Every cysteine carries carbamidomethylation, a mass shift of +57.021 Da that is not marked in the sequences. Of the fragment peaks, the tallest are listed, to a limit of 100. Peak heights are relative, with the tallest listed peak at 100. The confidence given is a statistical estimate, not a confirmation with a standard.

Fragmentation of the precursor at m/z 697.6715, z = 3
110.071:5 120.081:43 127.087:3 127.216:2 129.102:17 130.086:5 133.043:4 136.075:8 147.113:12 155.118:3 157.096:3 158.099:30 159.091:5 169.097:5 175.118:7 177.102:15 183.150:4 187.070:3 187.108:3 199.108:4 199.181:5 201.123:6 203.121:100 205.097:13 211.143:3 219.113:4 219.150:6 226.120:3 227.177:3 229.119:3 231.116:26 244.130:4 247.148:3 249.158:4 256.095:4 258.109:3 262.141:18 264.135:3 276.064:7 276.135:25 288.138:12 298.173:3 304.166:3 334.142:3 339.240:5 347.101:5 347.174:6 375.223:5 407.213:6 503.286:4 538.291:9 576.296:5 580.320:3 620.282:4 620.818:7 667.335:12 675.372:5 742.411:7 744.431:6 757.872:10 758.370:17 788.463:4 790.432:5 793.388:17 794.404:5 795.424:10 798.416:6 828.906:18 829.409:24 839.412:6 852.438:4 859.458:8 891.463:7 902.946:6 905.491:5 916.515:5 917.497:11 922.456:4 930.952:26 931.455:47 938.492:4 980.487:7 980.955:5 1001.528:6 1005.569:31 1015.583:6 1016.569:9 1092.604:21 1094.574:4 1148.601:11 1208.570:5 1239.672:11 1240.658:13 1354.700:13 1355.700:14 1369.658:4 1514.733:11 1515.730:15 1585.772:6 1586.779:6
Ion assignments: 147.113 y1 +K; 262.141 y2 +D; 375.223 y3 +L; 538.291 y4 +Y; 667.335 y5 +E; 795.424 y6 +K; 1005.569 y8 +PI; 503.286 y8^2; 1092.604 y9 +S; 1239.672 y10 +F; 1354.700 y11 +D; 1514.733 y12 +C; 757.872 y12^2; 1585.772 y13 +A; 793.388 y13^2; 828.906 y14^2 +A; 930.952 y16^2 +GF; 980.487 y17^2 +V; 231.116 b2 +MV; 288.138 b3 +G; 129.102 y1-H2O; 130.086 y1-NH3; 244.130 y2-H2O; 203.121 a2; 177.102 internal GF-CO; 201.123 internal LD-CO; 205.097 internal GF; 219.113 internal FA; 229.119 internal LD; 276.135 internal GFA; 304.166 internal VGF; 339.240 internal PIK; 347.174 internal GFAA; 744.431 internal PIKEYL; 120.081 F immonium; 133.043 C(cam) immonium; 136.075 Y immonium; 758.370 y12^2 13C; 829.409 y14^2 13C; 931.455 y16^2 13C; 1355.700 y11 13C; 1515.730 y12 13C; 1586.779 y13 13C
Rank 1: MVGFAACDFSPIKEYLDK (confident)
Modifications: only the fixed ones
Calculated monoisotopic mass: 2089.9853 Da
Bond coverage: 16 of 17
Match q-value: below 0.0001
Protein match: DNA topoisomerase I (TGME49_234360, S8F040)
Observed mass: 2089.993 Da
Residues the ladder does not order: P11-I12

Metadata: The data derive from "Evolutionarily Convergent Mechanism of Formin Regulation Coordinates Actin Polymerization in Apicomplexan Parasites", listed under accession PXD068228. organism=Toxoplasma gondii ME49. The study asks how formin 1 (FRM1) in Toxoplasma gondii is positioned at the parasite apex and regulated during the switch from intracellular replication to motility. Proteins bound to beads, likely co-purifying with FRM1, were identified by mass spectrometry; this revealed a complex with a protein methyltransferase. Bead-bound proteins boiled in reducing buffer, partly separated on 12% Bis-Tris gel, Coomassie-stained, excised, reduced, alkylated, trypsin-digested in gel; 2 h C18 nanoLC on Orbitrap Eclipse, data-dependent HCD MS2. Recorded for this sample: strain: ME49; extract: in-gel tryptic digest. Proteolytic enzyme: trypsin. The data come from Orbitrap Eclipse.